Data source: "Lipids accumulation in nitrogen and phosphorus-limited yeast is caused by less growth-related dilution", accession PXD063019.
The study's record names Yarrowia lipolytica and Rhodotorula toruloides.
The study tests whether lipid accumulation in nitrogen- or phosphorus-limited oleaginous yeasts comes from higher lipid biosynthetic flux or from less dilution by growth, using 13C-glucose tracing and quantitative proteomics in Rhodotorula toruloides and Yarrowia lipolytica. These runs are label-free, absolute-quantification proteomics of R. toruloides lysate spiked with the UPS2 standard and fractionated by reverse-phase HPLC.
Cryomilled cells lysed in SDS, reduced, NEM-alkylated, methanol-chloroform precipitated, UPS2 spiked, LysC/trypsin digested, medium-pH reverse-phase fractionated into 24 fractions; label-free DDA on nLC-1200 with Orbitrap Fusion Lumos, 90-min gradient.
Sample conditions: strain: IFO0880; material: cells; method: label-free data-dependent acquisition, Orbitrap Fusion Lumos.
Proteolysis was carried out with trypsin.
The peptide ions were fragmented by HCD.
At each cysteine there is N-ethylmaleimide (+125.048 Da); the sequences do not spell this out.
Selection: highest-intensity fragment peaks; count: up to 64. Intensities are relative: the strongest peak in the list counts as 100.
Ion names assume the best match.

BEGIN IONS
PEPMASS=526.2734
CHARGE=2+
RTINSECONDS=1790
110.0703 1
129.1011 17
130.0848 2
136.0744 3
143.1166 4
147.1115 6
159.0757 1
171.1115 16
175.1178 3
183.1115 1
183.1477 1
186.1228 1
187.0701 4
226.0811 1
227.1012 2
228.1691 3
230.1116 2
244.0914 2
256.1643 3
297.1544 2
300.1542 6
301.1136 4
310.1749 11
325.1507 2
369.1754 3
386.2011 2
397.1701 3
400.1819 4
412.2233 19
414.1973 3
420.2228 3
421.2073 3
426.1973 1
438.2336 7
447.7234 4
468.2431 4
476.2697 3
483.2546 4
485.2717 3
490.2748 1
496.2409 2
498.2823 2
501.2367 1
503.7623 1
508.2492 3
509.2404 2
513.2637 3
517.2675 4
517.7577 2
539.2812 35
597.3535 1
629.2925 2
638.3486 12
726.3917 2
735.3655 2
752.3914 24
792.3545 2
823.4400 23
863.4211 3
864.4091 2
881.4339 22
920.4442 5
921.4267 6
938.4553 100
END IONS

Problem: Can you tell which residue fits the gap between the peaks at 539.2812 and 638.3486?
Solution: Delta = 99.0674; match: valine (V) (residue mass 99.0684).

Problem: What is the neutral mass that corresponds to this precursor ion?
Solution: 1050.532 Da, which is the difference m/z − 1.00728 multiplied by 2.

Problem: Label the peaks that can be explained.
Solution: 147.1115 -> y1 +K | 310.1749 -> y2 +Y | 438.2336 -> y3 +Q | 539.2812 -> y4 +T | 638.3486 -> y5 +V | 752.3914 -> y6 +N | 881.4339 -> y7 +E | 938.4553 -> y8 +G | 171.1115 -> b2 +IG | 300.1542 -> b3 +E | 414.1973 -> b4 +N | 513.2637 -> b5 +V | 129.1011 -> y1-H2O | 130.0848 -> y1-NH3 | 420.2228 -> y3-H2O | 421.2073 -> y3-NH3 | 735.3655 -> y6-NH3 | 863.4211 -> y7-H2O | 864.4091 -> y7-NH3 | 920.4442 -> y8-H2O | 921.4267 -> y8-NH3 | 397.1701 -> b4-NH3 | 496.2409 -> b5-NH3 | 143.1166 -> a2 | 386.2011 -> a4 | 485.2717 -> a5 | 517.2675 -> parent-H2O++ | 517.7577 -> parent-NH3++ | 159.0757 -> int. GE-CO | 187.0701 -> int. GE | 226.0811 -> int. EN-H2O | 230.1116 -> int. TQ | 244.0914 -> int. EN | 301.1136 -> int. GEN | 400.1819 -> int. GENV | 136.0744 -> imm. Y

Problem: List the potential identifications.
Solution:
1. IGENVTQYK (99%)